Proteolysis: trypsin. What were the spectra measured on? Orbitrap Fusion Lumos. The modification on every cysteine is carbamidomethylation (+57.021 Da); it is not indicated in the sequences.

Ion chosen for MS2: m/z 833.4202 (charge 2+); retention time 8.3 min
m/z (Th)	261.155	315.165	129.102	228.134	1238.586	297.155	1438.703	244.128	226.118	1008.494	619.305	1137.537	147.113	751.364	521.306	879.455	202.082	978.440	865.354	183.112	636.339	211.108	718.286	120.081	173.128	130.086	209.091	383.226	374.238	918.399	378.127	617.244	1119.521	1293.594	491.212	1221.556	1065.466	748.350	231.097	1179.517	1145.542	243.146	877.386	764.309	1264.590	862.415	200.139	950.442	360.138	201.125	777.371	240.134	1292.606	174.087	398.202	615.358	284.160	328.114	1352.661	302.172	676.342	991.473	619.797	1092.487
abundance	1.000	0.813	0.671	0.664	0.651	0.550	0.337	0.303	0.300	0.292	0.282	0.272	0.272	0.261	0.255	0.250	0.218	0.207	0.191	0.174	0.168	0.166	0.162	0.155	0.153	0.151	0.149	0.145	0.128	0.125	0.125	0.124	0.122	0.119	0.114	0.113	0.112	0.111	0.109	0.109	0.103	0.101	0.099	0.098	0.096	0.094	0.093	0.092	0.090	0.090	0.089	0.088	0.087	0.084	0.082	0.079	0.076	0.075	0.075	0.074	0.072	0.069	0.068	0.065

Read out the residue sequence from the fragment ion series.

The precursor sits at m/z 833.4202 with charge 2+, so the neutral mass is 1664.826 Da.

y ions, from the C-terminus, starting at water plus a proton (19.018):
y1 147.113: +128.095 = K
y2 261.155: +114.042 = N
y3 374.238: +113.083 = L/I
y4 521.306: +147.068 = F
y5 636.339: +115.033 = D
y6 751.364: +115.025 = D
y7 879.455: +128.091 = K
y8 1008.494: +129.039 = E
y9 1137.537: +129.043 = E
y10 1238.586: +101.049 = T
y12 1438.703: +200.117 = a gap consistent with L/I + S, or T + V
Last y ion to whole peptide (MH+): 227.13 = a gap consistent with A + R, or L/I + N, or Q + V

From a start of one proton (1.007), the b ions read from the N-terminal end:
b2 228.134: +227.127 = a gap consistent with A + R, or L/I + N, or Q + V
b3 315.165: +87.031 = S
b(n) 1292.606: +977.441 = residues not identified by this step
From the last b ion to the whole peptide (MH+ - H2O): 355.22 = residues not identified by this step

Across the two ladders, b 315.165 to the complement of y 1238.586: 113.09 = L/I

That gives [gap 227.127]SLTEEKDDFLNK; these steps do not settle the rest. Read L as L or I.

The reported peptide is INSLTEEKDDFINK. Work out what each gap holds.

227.127 Da is IN, whose residues add up to 227.127.
Peptide mass: 1664.826 Da (calculated).

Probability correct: 99%
Matched peaks:
* 147.113 = y1
* 261.155 = y2
* 374.238 = y3
* 521.306 = y4
* 636.339 = y5
* 751.364 = y6
* 879.455 = y7
* 1008.494 = y8
* 1137.537 = y9
* 1238.586 = y10
* 619.797 = y10++
* 676.342 = y11++
* 1438.703 = y12
* 228.134 = b2
* 315.165 = b3
* 1292.606 = b11
* 129.102 = y1-H2O
* 130.086 = y1-NH3
* 243.146 = y2-H2O
* 244.128 = y2-NH3
* 619.305 = y5-NH3
* 991.473 = y8-NH3
* 1119.521 = y9-H2O
* 1221.556 = y10-NH3
* 211.108 = b2-NH3
* 297.155 = b3-H2O
* 200.139 = a2
* 173.128 = int(SL-CO)
* 174.087 = int(NS-CO)
* 183.112 = int(SL-H2O)
* 201.125 = int(SL)
* 202.082 = int(NS)
* 231.097 = int(TE)
* 284.160 = int(SLT-H2O)
* 302.172 = int(SLT)
* 360.138 = int(TEE)
* 378.127 = int(DDF)
* 491.212 = int(DDFI)
* 120.081 = imm. F